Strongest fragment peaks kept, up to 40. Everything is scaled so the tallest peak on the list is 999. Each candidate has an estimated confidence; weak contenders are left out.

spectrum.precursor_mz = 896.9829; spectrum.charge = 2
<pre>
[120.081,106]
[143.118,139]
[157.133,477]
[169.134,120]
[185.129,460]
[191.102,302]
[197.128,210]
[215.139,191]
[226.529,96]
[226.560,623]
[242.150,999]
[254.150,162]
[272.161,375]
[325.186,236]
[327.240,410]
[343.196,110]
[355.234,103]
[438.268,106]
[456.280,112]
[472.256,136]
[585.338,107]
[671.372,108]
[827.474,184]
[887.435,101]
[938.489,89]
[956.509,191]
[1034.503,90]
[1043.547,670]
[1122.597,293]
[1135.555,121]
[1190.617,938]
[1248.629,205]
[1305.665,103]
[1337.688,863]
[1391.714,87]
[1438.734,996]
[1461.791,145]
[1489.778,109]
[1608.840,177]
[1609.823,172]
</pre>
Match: ALGLTFFSERPGNVLTA
Conf.: almost certain, 99%
PTMs: none
Mass error: -0.4 ppm
Backbone bonds with an ion: 11 of 16
Measured neutral mass: 1791.951 Da
Fragment assignments: b3 (242.150), y13 (1438.734), y11 (1190.617), y12 (1337.688), y10 (1043.547), a2 (157.133), b2 (185.129), a4 (327.240), internal GLT (272.161), y2 (191.102), b10 (1122.597), internal LT-H2O (197.128), internal LT (215.139), y9 (956.509), y8 (827.474), y15 (1608.840), internal GLT-H2O (254.150), a14 (1461.791), b5 (456.280), b14 (1489.778), y7 (671.372), b6-H2O (585.338), b5-H2O (438.268), imm. F (120.081), b4 (355.234)

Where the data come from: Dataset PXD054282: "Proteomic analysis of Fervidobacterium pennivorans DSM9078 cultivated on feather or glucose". Taxonomy: Fervidobacterium pennivorans DSM 9078. Experimental condition: strain: DSM 9078; genome: CP003260. Cleavage enzyme: trypsin. Which instrument? Orbitrap Exploris 480.